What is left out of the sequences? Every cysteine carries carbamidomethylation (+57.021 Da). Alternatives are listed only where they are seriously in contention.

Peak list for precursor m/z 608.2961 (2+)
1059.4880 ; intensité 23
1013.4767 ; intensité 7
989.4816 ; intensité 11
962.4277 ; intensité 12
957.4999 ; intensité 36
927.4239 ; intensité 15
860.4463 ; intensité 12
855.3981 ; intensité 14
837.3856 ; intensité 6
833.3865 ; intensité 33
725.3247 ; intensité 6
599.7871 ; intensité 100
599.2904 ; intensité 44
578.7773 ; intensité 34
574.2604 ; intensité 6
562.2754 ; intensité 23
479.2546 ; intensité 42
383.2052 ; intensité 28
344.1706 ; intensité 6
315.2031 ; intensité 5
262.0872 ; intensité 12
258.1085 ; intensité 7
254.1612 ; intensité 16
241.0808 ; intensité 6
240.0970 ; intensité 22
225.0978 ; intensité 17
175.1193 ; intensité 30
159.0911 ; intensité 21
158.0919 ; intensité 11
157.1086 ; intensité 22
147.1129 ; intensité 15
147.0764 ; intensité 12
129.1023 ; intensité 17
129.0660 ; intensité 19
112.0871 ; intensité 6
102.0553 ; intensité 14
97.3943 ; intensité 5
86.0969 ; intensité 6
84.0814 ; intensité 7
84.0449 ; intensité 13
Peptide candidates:
- RPEPSSGGSWR (99%)
Formula: C51H78N18O17
Precursor mass error: -1.3 ppm
Backbone bonds with an ion: 6 of 10
Species: Nezara viridula
Precursor neutral mass: 1214.578 Da
Fragment annotation: 84.0449: immonium E-H2O | 102.0553: immonium E | 112.0871: immonium R-NH3 | 157.1086: y1-H2O | 158.0919: y1-NH3 | 159.0911: immonium W | 175.1193: y1 | 254.1612: b2 | 344.1706: y2-NH3 | 383.2052: b3 | 562.2754: y5 | 599.2904: p-H2O^2 | 599.7871: p-NH3^2 | 833.3865: y8 | 837.3856: b9-H2O | 855.3981: b9 | 962.4277: y9 | 1059.4880: y10

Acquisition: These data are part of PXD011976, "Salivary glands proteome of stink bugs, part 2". The biological source of the sample is Nezara viridula. Experimental condition: material: salivary glands; sex and stage: mature female; extract: soluble protein extract, trypsin digest. The digesting enzyme was trypsin. Instrument = Q Exactive Plus.